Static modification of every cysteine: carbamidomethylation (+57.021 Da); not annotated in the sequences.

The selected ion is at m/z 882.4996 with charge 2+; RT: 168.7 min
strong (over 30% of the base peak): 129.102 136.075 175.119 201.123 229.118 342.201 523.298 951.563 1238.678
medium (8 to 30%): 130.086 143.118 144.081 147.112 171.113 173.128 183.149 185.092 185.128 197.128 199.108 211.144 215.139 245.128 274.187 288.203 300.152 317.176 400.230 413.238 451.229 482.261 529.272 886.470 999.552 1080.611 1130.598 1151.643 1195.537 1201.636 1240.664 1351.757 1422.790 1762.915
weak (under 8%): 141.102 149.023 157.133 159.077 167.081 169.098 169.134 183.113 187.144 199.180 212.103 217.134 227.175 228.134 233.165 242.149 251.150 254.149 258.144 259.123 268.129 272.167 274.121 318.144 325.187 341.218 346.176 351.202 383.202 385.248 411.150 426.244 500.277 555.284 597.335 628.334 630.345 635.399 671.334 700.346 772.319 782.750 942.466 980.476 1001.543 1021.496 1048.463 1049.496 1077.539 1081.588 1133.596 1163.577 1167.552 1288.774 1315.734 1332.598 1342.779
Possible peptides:
#1 DLIALSAEPLLVEPQR | very strong
Chemical formula: C79H134N20O25 | Calculated monoisotopic mass: 1762.9829 Da | Cleavages seen: 11 of 15 | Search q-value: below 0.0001 | Protein: Ribosome biogenesis regulatory protein (A0A5K4F957) | Location: 678-693 | Organism: Schistosoma mansoni | Neutral mass: 1762.985 Da | Residues the ladder does not order: D1-L2, P9-L11, P14-Q15
Peaks accounted for:
175.119	y1
400.230	y3
529.272	y4
628.334	y5
951.563	y8
1080.611	y9
1151.643	y10
1238.678	y11
1351.757	y12
1422.790	y13
229.118	b2
342.201	b3
413.238	b4
383.202	y3-NH3
201.123	a2

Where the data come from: The analysed material came from Schistosoma mansoni. Conditions of this sample: material: male posterior third (back end); time: adult, 45 days after mouse infection; sex: male. Proteolytic enzyme: trypsin.